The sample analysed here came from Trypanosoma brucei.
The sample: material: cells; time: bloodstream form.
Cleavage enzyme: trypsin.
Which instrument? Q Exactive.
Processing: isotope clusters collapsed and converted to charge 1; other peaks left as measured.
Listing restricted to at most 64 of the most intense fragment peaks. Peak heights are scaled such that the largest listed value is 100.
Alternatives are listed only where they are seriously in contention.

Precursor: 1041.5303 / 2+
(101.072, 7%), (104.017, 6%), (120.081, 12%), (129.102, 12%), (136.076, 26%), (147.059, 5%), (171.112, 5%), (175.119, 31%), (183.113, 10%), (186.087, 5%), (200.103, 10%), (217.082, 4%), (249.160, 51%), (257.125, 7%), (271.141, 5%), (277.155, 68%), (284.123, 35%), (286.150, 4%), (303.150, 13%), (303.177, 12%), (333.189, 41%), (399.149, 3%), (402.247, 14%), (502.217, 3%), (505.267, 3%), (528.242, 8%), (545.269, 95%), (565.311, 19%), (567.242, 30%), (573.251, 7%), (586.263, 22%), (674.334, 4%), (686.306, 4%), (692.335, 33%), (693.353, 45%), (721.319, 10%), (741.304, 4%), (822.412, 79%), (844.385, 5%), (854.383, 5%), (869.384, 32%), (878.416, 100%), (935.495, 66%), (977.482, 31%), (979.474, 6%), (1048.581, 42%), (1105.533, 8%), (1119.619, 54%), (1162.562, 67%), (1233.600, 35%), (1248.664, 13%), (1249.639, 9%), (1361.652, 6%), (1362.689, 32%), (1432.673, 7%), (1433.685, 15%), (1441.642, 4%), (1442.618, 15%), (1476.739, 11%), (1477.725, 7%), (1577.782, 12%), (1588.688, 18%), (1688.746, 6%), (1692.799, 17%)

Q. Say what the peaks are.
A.
ion	m/z
y1	175.119
y2	303.177
y3	402.247
y4	565.311
y6	822.412
y7	935.495
y8	1048.581
y9	1119.619
y10	1248.664
y12	1476.739
y13	1577.782
b2	277.155
b4	505.267
y2-NH3	286.150
a2	249.160
int. DT	217.082
imm(Q)	101.072
imm(Y)	136.076

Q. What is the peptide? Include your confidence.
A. YLIDTNNEALIEQYVQR
Conf.: 0.99
Also possible: -